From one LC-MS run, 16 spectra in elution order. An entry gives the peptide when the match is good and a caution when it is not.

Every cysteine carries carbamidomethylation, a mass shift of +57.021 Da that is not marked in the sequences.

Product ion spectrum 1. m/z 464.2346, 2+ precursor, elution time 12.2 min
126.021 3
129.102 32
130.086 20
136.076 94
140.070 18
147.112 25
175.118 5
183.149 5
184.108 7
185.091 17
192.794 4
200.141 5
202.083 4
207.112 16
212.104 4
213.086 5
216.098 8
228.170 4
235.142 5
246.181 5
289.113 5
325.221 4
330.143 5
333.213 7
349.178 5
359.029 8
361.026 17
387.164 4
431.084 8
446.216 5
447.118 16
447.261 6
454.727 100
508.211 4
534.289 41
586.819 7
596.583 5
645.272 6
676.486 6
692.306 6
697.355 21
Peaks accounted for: y1 = 147.112, y2 = 246.181, y3 = 333.213, y4 = 447.261, y5 = 534.289, y6 = 697.355, y6^2+ = 349.178, y1-H2O = 129.102, y1-NH3 = 130.086, y2-H2O = 228.170, b2-H2O = 212.104, b2-NH3 = 213.086, p-H2O^2+ = 454.727, internal SN = 202.083, internal SNS = 289.113, imm. Y = 136.076
Candidates: {"QTYSNSVK with an M+1 precursor": "99%"}
PTMs: none
Molecular formula: C39H63N11O15
Monoisotopic mass: 925.4505 Da
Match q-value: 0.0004
Residues the ladder does not order: Q1-T2

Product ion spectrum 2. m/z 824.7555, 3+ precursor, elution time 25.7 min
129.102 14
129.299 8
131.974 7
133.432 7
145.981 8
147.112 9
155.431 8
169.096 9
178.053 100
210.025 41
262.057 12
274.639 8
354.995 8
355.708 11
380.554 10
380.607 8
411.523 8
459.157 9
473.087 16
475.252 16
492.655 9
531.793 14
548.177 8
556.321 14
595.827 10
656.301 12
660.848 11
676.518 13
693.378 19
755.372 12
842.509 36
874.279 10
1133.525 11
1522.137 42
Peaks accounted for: y1 = 147.112, y5 = 656.301, b5 = 556.321, b6 = 693.378, b8^2+ = 475.252, b9^2+ = 531.793, b10^2+ = 595.827, y1-H2O = 129.102
Candidates: {"RLQSAHQQLQEQSPAIYQSMK with an M+1 precursor": "90%"}
PTMs: none
Molecular formula: C105H171N33O34S
Monoisotopic mass: 2470.2387 Da
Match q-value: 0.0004
Residues the ladder does not order: R1-A5, E11-I16, Y17-M20

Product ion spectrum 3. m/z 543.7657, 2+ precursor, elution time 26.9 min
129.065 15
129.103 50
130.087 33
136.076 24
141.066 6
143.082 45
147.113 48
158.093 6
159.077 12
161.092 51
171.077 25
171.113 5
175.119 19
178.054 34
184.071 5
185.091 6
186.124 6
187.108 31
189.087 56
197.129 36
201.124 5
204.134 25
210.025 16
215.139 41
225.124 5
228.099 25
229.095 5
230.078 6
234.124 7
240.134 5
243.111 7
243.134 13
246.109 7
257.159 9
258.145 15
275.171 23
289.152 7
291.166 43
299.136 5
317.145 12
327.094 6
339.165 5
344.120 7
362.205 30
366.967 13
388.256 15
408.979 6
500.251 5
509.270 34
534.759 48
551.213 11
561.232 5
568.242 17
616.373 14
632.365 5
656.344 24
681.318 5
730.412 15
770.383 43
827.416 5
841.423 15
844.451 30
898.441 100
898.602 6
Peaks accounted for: y1 = 147.113, y2 = 204.134, y3 = 291.166, y4 = 362.205, y5 = 509.270, y6 = 656.344, y7 = 770.383, y8 = 841.423, y9 = 898.441, y10^2+ = 500.251, b2 = 189.087, b3 = 246.109, b4 = 317.145, y1-H2O = 129.103, y1-NH3 = 130.087, y2-H2O = 186.124, y2-NH3 = 187.108, b2-H2O = 171.077, b3-H2O = 228.099, b4-H2O = 299.136, b6-NH3 = 561.232, a2 = 161.092, a4 = 289.152, p-H2O^2+ = 534.759, internal GA = 129.065, internal TG-H2O = 141.066, internal TG = 159.077, internal GAN = 243.111
Candidates: {"STGANFFASGK": "99%"}
PTMs: none
Molecular formula: C48H71N13O16
Monoisotopic mass: 1085.5142 Da
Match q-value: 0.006
Residues the ladder does not order: none

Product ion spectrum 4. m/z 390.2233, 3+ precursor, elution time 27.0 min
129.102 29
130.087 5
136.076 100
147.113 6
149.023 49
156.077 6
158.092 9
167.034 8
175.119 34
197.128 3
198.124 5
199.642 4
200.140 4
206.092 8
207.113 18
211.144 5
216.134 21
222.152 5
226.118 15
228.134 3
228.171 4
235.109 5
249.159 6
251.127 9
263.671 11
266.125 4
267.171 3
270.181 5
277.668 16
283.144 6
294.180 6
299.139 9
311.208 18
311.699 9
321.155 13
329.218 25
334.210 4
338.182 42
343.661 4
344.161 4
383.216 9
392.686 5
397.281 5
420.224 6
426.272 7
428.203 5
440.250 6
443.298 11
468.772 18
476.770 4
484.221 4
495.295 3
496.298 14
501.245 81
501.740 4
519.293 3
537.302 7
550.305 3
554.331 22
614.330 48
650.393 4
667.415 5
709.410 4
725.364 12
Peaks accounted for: y1 = 175.119, y2 = 338.182, y3 = 501.245, y3^2+ = 251.127, y4 = 614.330, y6^2+ = 420.224, y7^2+ = 476.770, b2 = 216.134, b3 = 329.218, b4 = 426.272, b5 = 554.331, b5^2+ = 277.668, b6 = 667.415, b6^2+ = 334.210, y1-NH3 = 158.092, y2-NH3 = 321.155, y3-NH3 = 484.221, y5-NH3 = 725.364, b2-H2O = 198.124, b3-H2O = 311.208, b5-NH3 = 537.302, b6-NH3 = 650.393, internal LP = 211.144, internal PQ = 226.118, imm. Y = 136.076
Candidates: {"SKLPQLYYR with an M+1 precursor": "99%"}
PTMs: none
Molecular formula: C55H86N14O14
Monoisotopic mass: 1166.6448 Da
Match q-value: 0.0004
Residues the ladder does not order: S1-K2

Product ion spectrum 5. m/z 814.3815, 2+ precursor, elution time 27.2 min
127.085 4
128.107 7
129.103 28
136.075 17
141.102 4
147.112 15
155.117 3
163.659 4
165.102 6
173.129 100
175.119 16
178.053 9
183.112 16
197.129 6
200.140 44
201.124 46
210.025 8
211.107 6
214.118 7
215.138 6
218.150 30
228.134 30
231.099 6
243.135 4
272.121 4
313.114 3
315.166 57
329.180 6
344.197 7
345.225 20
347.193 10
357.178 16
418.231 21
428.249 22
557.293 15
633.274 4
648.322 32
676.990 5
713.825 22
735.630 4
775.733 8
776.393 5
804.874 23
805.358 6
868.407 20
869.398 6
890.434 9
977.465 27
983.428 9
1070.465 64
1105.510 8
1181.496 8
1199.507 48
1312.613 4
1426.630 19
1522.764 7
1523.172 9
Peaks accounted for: y1 = 175.119, y3 = 345.225, y6 = 648.322, y7 = 776.393, y8 = 890.434, y9 = 977.465, y10 = 1105.510, y11^2+ = 633.274, b2 = 215.138, b2-H2O = 197.129, b3-H2O = 344.197, p-H2O^2+ = 804.874, p-NH3^2+ = 805.358
Candidates: {"ITFCQSNQSSEGLR with an M+1 precursor": "99%"}
PTMs: only the fixed ones
Molecular formula: C66H107N21O25S
Monoisotopic mass: 1625.7468 Da
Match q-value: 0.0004
Residues the ladder does not order: I1-T2, S9-E11, G12-L13

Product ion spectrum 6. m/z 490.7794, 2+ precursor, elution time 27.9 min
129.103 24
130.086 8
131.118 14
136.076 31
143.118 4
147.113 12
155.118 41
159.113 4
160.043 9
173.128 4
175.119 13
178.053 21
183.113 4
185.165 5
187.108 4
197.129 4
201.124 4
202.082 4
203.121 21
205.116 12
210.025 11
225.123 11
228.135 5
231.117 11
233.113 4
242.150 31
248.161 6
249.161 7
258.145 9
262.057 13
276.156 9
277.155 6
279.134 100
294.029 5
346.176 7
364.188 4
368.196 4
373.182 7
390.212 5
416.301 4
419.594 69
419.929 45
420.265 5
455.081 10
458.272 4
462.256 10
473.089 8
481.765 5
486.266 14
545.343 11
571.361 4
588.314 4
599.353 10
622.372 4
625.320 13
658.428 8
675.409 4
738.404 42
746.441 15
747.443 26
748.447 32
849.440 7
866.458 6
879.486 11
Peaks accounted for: y1 = 147.113, y2 = 276.156, y4 = 462.256, y5 = 625.320, y6 = 738.404, y7 = 866.458, b2 = 242.150, y1-H2O = 129.103, y1-NH3 = 130.086, y2-H2O = 258.145, y7-NH3 = 849.440, b2-NH3 = 225.123, p-NH3^2+ = 481.765, internal LYS-H2O = 346.176, internal LYS = 364.188, imm. Y = 136.076
Candidates: {"IQLYSVEK with an M+1 precursor": "99%"}
PTMs: none
Molecular formula: C45H74N10O14
Monoisotopic mass: 978.5386 Da
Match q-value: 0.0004
Residues the ladder does not order: S5-V6

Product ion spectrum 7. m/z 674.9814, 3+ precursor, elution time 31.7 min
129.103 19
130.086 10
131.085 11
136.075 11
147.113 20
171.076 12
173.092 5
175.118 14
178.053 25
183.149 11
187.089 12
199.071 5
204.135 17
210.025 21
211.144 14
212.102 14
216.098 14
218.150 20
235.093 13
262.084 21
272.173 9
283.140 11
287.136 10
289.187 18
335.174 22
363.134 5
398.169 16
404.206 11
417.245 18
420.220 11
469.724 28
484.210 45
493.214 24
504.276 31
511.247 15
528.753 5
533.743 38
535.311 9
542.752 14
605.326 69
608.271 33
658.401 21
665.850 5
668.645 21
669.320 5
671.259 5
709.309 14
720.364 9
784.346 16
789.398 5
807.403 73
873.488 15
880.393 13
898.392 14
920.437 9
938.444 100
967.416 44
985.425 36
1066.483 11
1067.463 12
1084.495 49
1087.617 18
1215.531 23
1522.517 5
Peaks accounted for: y1 = 147.113, y2 = 218.150, y3 = 289.187, y4 = 417.245, y5 = 504.276, y6 = 605.326, y8 = 807.403, y8^2+ = 404.206, y9 = 938.444, y9^2+ = 469.724, b2 = 211.144, b5 = 511.247, b7 = 669.320, b8 = 784.346, b9 = 898.392, b10 = 985.425, b11 = 1084.495, b12 = 1215.531, y1-H2O = 129.103, y1-NH3 = 130.086, y8-H2O = 789.398, y9-H2O = 920.437, b10-H2O = 967.416, b11-H2O = 1066.483, b11-NH3 = 1067.463, a2 = 183.149, p-H2O^3+ = 668.645, internal AT = 173.092, internal PN = 212.102, internal SQ = 216.098, internal PNA = 283.140, internal SQA = 287.136, internal PNAD = 398.169
Candidates: {"LPNADGTDNSVMMATSQAAK with an M+1 precursor": "80%", "PLNADGTDNSVMMATSQAAK with an M+1 precursor": "15%"}

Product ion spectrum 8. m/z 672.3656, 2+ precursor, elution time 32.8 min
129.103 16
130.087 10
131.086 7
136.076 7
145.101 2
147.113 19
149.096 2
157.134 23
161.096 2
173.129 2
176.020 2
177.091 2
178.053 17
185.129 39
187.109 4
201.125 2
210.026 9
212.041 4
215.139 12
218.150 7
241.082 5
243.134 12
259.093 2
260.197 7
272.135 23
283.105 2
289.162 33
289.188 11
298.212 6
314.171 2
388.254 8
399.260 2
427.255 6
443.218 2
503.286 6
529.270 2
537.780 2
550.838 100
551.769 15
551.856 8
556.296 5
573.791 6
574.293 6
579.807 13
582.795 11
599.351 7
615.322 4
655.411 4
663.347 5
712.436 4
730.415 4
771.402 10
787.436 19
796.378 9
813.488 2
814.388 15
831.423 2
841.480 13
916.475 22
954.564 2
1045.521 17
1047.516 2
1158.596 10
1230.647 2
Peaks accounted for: y1 = 147.113, y2 = 218.150, y3 = 289.188, y4 = 388.254, y5 = 503.286, y7 = 730.415, y8 = 787.436, y9 = 916.475, y10 = 1045.521, y11 = 1158.596, y11^2+ = 579.807, y12^2+ = 615.322, b2 = 185.129, b3 = 298.212, b4 = 427.255, b5 = 556.296, y1-H2O = 129.103, y1-NH3 = 130.087, y2-NH3 = 201.125, y6-NH3 = 599.351, a2 = 157.134, a4 = 399.260, p-NH3^2+ = 663.347, internal ALE = 314.171, internal ALEE = 443.218
Candidates: {"IALEEGNLDVAAK with an M+1 precursor": "99%"}
PTMs: none
Molecular formula: C58H99N15O21
Monoisotopic mass: 1341.7140 Da
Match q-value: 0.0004
Residues the ladder does not order: N7-L8

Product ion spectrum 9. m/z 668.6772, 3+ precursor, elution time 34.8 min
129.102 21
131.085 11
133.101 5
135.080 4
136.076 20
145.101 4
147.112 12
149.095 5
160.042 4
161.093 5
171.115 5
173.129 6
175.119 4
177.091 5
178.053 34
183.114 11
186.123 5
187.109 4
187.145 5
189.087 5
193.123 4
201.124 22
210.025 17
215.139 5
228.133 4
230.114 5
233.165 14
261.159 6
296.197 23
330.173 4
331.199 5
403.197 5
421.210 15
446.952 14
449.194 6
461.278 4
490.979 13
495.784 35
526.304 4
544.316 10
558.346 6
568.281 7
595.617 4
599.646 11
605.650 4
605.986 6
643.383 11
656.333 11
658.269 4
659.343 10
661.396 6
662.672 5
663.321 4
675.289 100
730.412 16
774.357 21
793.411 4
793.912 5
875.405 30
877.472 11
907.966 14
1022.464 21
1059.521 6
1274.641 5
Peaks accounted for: y1 = 147.112, y3 = 331.199, y14^2+ = 793.411, y16^2+ = 907.966, y16^3+ = 605.650, b2 = 189.087, b10 = 1059.521, y1-H2O = 129.102, a2 = 161.093, p-NH3^3+ = 662.672, y16^3+ M+1 = 605.986, y14^2+ M+1 = 793.912
Candidates: {"TSTQNVVTIDVETFHSPK with an M+1 precursor": "40%"}

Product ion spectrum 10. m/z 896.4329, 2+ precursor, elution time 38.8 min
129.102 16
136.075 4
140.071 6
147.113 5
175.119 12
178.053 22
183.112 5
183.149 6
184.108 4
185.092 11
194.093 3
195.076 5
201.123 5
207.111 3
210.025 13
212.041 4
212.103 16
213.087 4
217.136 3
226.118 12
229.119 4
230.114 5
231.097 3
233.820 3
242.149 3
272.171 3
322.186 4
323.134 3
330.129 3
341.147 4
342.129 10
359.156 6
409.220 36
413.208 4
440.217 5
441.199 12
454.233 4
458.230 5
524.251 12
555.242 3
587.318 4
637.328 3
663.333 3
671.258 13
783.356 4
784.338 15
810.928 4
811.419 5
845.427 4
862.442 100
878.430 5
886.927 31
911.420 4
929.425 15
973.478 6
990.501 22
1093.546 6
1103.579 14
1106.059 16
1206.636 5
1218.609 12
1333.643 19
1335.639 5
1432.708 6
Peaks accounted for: y1 = 175.119, y2 = 322.186, y3 = 409.220, y4 = 524.251, y5 = 637.328, y7 = 862.442, y8 = 990.501, y9 = 1103.579, y10 = 1218.609, y11 = 1333.643, y12 = 1432.708, b2 = 230.114, b3 = 359.156, b4 = 458.230, b8 = 929.425, y7-NH3 = 845.427, y8-NH3 = 973.478, b2-H2O = 212.103, b2-NH3 = 213.087, b3-H2O = 341.147, b3-NH3 = 342.129, b4-H2O = 440.217, b4-NH3 = 441.199, b5-H2O = 555.242, b6-NH3 = 671.258, b7-H2O = 783.356, b7-NH3 = 784.338, b8-H2O = 911.420, p-H2O^2+ = 886.927, internal EV-CO = 201.123, internal QP = 226.118, internal EV = 229.119, internal TE = 231.097, internal LQ = 242.149, internal VDD = 330.129, internal DLQP = 454.233
Candidates: {"QTEVDDLQPQLDSFR with an M+1 precursor": "99%"}
PTMs: none
Molecular formula: C76H119N21O29
Monoisotopic mass: 1789.8483 Da
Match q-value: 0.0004
Residues the ladder does not order: Q1-T2, P9-Q10

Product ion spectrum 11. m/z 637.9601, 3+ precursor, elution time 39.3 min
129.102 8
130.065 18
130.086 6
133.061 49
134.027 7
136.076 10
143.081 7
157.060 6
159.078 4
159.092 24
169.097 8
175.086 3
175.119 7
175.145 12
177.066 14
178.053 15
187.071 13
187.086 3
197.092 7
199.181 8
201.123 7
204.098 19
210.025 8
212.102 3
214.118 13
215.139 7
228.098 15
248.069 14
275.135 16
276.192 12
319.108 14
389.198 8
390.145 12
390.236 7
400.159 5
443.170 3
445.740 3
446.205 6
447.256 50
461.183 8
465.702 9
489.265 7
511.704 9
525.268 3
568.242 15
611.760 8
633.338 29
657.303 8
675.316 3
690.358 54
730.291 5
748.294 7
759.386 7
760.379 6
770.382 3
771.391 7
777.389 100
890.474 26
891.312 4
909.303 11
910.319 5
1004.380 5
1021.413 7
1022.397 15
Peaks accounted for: y1 = 175.119, y7 = 633.338, y8 = 690.358, y9 = 777.389, y9^2+ = 389.198, b9^2+ = 568.242, b10^2+ = 611.760, y9-H2O = 759.386, imm. Y = 136.076
Candidates: {"KDRDNYNNN[Deamidated]SGGGGSSIR": "20%", "KDRDNYN[Deamidated]NNSGGGGSSIR": "15%", "KDRDN[Deamidated]YNNNSGGGGSSIR": "15%", "KDRDNYNN[Deamidated]NSGGGGSSIR": "5%"}

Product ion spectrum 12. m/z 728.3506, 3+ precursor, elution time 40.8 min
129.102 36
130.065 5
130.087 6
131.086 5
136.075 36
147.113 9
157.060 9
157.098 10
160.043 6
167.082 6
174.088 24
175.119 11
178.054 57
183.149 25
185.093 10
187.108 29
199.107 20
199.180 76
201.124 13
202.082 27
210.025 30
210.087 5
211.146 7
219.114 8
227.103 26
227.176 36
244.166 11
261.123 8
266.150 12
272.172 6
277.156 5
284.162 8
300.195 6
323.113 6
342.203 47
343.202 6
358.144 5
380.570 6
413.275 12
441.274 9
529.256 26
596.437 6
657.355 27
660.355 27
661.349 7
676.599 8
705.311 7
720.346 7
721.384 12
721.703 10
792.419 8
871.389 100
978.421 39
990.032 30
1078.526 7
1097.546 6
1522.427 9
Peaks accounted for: y1 = 175.119, y2 = 272.172, y4 = 529.256, y5 = 657.355, y14^2+ = 871.389, b2 = 227.176, b3 = 342.203, b4 = 441.274, a2 = 199.180, a4 = 413.275, internal PE-CO = 199.107, internal PE = 227.103, internal PEM = 358.144, imm. Y = 136.075
Candidates: {"LIDVPEMNYFSTDKPCPR with an M+1 precursor": "90%"}
PTMs: only the fixed ones
Molecular formula: C96H148N24O30S2
Monoisotopic mass: 2181.0235 Da
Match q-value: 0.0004
Residues the ladder does not order: P5-D13, P15-C16

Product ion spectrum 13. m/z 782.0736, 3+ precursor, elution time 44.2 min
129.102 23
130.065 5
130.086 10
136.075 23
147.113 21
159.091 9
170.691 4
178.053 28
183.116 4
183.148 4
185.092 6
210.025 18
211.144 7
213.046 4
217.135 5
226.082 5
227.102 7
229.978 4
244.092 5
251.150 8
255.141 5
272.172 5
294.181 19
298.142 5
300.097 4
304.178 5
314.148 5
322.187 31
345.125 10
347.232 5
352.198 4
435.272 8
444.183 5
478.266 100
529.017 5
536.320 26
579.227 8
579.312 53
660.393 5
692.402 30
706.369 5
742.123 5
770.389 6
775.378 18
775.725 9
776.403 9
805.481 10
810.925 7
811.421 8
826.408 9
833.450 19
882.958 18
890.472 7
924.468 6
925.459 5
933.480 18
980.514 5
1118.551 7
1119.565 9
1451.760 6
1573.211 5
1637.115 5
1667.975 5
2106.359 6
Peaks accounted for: y1 = 147.113, y2 = 294.181, y4 = 478.266, y5 = 579.312, y6 = 692.402, y7 = 805.481, b3 = 322.187, b4 = 435.272, b5 = 536.320, b8 = 833.450, b9 = 980.514, b15^2+ = 826.408, b16^2+ = 882.958, b17^2+ = 933.480, y1-H2O = 129.102, y1-NH3 = 130.086, b3-H2O = 304.178, b17-H2O^2+ = 924.468, internal PS = 185.092, internal PE = 227.102, internal DQ = 244.092, internal IH = 251.150, internal PEA = 298.142, internal HLT = 352.198
Candidates: {"AIHLTPEAFSDQNNLLTPSFK with an M+1 precursor": "99%"}
PTMs: none
Molecular formula: C106H163N27O33
Monoisotopic mass: 2342.1907 Da
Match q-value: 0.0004
Residues the ladder does not order: A1-H3, P6-A8, S10-N14, P18-S19

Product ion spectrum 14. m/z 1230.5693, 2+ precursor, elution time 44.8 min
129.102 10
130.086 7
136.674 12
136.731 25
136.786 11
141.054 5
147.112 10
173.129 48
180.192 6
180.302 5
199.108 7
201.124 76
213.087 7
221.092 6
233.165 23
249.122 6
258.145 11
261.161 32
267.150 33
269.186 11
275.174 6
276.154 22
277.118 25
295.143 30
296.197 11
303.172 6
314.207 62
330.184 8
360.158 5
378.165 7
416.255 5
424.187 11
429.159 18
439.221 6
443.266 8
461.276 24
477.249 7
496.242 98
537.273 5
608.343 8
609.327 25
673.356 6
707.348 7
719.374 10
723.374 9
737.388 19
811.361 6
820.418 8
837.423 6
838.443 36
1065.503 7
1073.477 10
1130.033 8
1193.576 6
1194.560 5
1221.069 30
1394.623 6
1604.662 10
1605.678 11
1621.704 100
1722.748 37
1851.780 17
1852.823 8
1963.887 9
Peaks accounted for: y1 = 147.112, y2 = 276.154, y3 = 439.221, y4 = 496.242, y5 = 609.327, y6 = 723.374, y7 = 837.423, y9 = 1065.503, y10 = 1193.576, y14 = 1621.704, y14^2+ = 811.361, y15 = 1722.748, y16 = 1851.780, y18^2+ = 1073.477, y19^2+ = 1130.033, b2 = 201.124, b3 = 314.207, b4 = 461.276, b5 = 608.343, b6 = 737.388, b7 = 838.443, b12 = 1394.623, b17 = 1963.887, y1-H2O = 129.102, y1-NH3 = 130.086, y2-H2O = 258.145, y14-NH3 = 1604.662, b3-H2O = 296.197, b4-H2O = 443.266, b6-H2O = 719.374, b7-H2O = 820.418, b14-NH3 = 1605.678, a2 = 173.129, p-H2O^2+ = 1221.069, internal TP = 199.108, internal GY = 221.092, internal IF-CO = 233.165, internal FE-CO = 249.122, internal IF = 261.161, internal FF-CO = 267.150, internal FE = 277.118, internal FF = 295.143, internal FET-H2O = 360.158, internal FET = 378.165, internal FFE = 424.187, internal PTDD = 429.159, internal IFFE = 537.273
Candidates: {"SIIFFETPTDDQNNNNIGYEK with an M+1 precursor": "99%"}
PTMs: none
Molecular formula: C108H159N27O39
Monoisotopic mass: 2458.1288 Da
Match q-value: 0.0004
Residues the ladder does not order: S1-I2, P8-D11

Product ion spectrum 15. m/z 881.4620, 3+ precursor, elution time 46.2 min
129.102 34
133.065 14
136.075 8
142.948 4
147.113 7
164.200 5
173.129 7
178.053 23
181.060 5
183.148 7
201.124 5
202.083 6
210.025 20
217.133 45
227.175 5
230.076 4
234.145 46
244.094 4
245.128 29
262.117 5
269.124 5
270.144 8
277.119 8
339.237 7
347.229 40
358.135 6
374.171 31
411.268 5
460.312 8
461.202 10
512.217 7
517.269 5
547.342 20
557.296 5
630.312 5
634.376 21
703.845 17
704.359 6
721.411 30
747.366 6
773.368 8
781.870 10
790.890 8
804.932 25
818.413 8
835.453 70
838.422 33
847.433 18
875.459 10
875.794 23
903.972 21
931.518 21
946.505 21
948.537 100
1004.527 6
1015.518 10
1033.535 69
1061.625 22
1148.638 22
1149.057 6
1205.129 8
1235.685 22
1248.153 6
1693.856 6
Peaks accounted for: y1 = 147.113, y2 = 234.145, y3 = 347.229, y4 = 460.312, y5 = 547.342, y6 = 634.376, y7 = 721.411, y8 = 835.453, y9 = 948.537, y10 = 1061.625, y11 = 1148.638, y12 = 1235.685, y15^2+ = 804.932, b3 = 339.237, b8 = 875.459, b9 = 946.505, b10 = 1033.535, b10^2+ = 517.269, b13^2+ = 703.845, b14^2+ = 747.366, b15^2+ = 790.890, b16 = 1693.856, b16^2+ = 847.433, b17^2+ = 903.972, b24^2+ = 1248.153, y1-H2O = 129.102, y8-NH3 = 818.413, y9-NH3 = 931.518, b10-H2O = 1015.518, b12-H2O^2+ = 630.312, b15-H2O^2+ = 781.870, b16-H2O^2+ = 838.422, internal IS-CO = 173.129, internal IS = 201.124, internal NS = 202.083, internal PF-CO = 217.133, internal II = 227.175, internal PF = 245.128, internal FN = 262.117, internal FE = 277.119, internal PFE = 374.171, internal SPFE = 461.202
Candidates: {"KPISSTFNASPFESSIINSSSILSK with an M+1 precursor": "99%"}
PTMs: none
Molecular formula: C117H189N29O40
Monoisotopic mass: 2640.3647 Da
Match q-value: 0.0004
Residues the ladder does not order: K1-I3, S4-N8, P11-E13

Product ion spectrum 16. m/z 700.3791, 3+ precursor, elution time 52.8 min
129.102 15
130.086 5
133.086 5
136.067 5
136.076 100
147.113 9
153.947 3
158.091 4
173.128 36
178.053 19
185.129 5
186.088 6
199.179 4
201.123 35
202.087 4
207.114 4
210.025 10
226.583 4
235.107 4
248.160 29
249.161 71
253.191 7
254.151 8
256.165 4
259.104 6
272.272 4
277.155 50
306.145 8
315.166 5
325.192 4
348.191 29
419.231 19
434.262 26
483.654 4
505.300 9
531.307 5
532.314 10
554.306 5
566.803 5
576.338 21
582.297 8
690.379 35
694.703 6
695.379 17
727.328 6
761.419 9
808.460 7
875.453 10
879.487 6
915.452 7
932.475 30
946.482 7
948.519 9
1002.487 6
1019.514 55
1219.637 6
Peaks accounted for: y1 = 147.113, y2 = 248.160, y4 = 434.262, y5 = 505.300, y6 = 576.338, y7 = 690.379, y8 = 761.419, y9 = 875.453, y10 = 932.475, y11 = 1019.514, y12^2+ = 566.803, y13 = 1219.637, b2 = 277.155, b3 = 348.191, b4 = 419.231, b5 = 582.297, b6 = 695.379, b7 = 808.460, b8 = 879.487, y1-H2O = 129.102, y1-NH3 = 130.086, y10-NH3 = 915.452, y11-NH3 = 1002.487, b9-H2O = 948.519, a2 = 249.161, internal NA-CO = 158.091, internal SL-CO = 173.128, internal LA = 185.129, internal NA = 186.088, internal SL = 201.123, internal AY-CO = 207.114, internal AY = 235.107, internal LAA = 256.165, internal SGN = 259.104, internal AAY = 306.145, imm. Y = 136.076
Candidates: {"YLAAYLLASLSGNANAASVTK with an M+1 precursor": "99%"}
PTMs: none
Molecular formula: C94H152N24O30
Monoisotopic mass: 2097.1106 Da
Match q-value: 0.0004
Residues the ladder does not order: Y1-L2, S18-V19

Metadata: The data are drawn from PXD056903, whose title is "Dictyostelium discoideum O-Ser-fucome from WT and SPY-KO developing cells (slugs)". The sample material stems from Dictyostelium discoideum. Recorded for this sample: strain: AX3; genotype: wild type; treatment: immunoprecipitation with anti-O-Ser-fucose antibody; extract: anti-FOS immunoprecipitate. The proteins were cleaved with trypsin. Which instrument and fragmentation? Q Exactive Plus and HCD.